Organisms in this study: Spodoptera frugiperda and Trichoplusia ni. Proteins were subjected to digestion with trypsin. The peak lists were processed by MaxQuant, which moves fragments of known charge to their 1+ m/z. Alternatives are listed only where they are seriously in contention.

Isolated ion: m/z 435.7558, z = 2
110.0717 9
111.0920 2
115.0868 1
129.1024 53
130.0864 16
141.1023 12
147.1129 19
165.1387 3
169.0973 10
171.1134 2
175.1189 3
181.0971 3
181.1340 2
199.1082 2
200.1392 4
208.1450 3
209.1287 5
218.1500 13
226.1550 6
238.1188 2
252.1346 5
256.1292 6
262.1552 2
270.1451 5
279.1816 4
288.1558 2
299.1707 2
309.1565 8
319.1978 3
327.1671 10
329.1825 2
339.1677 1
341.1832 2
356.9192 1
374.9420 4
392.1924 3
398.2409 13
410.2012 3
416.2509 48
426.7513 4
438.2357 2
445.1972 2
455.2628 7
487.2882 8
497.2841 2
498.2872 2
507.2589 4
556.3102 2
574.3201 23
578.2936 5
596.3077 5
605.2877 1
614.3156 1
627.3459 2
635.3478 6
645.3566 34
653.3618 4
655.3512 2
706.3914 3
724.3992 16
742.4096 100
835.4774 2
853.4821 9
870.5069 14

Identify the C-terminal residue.
It is lysine (K).

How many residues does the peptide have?
Its length is 9 residues.

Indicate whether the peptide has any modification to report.
No, there is none to report.

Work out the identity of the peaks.
147.1129 -> y1 | 218.1500 -> y2 | 319.1978 -> y3 | 416.2509 -> y4 | 487.2882 -> y5 | 574.3201 -> y6 | 645.3566 -> y7 | 742.4096 -> y8 | 226.1550 -> b2 | 455.2628 -> b5 | 653.3618 -> b7 | 724.3992 -> b8 | 129.1024 -> y1-H2O | 130.0864 -> y1-NH3 | 200.1392 -> y2-H2O | 398.2409 -> y4-H2O | 556.3102 -> y6-H2O | 627.3459 -> y7-H2O | 208.1450 -> b2-H2O | 209.1287 -> b2-NH3 | 279.1816 -> b3-H2O | 438.2357 -> b5-NH3 | 635.3478 -> b7-H2O | 706.3914 -> b8-H2O | 426.7513 -> p-H2O++ | 870.5069 -> p | 141.1023 -> PA-CO internal | 169.0973 -> PA internal | 171.1134 -> PT-CO internal | 181.0971 -> PT-H2O internal | 199.1082 -> PT internal | 238.1188 -> PAS-H2O internal | 252.1346 -> APT-H2O internal | 256.1292 -> PAS internal | 270.1451 -> APT internal | 327.1671 -> PASA internal | 341.1832 -> APTA internal

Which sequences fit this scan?
1. KPASAPTAK (confident)

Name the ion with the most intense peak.
The ion y8 accounts for m/z 742.4096: the last 8 residues (PASAPTAK), charge 1+.